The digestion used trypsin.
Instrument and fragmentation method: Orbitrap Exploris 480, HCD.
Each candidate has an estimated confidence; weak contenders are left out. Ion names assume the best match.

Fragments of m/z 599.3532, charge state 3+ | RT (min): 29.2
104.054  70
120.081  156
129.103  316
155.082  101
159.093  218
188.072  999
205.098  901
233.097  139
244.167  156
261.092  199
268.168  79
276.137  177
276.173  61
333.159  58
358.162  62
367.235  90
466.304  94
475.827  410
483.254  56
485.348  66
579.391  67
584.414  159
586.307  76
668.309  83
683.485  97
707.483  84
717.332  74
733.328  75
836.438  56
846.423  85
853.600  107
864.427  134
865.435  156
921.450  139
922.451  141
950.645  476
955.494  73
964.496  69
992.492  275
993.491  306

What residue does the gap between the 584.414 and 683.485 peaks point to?
The peaks are 99.071 apart, matching valine (V) with residue mass 99.068.

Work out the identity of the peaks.
244.167,y2
485.348,y4
584.414,y5
683.485,y6
853.600,y8
950.645,y9
475.827,y9^2
261.092,b2
733.328,b7
129.103,y1-H2O
233.097,a2
268.168,internal-GIP
367.235,internal-PGLV
466.304,internal-PGLVV
579.391,internal-PGLVVI
104.054,immonium M

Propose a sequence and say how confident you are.
MEVSQTGIPGLVVIKPK
Conf.: 99%
Also possible: nothing close

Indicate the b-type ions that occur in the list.
b2 and b7.

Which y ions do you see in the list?
y2, y4, y5, y6, y8 and y9.

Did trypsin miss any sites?
Zero missed sites.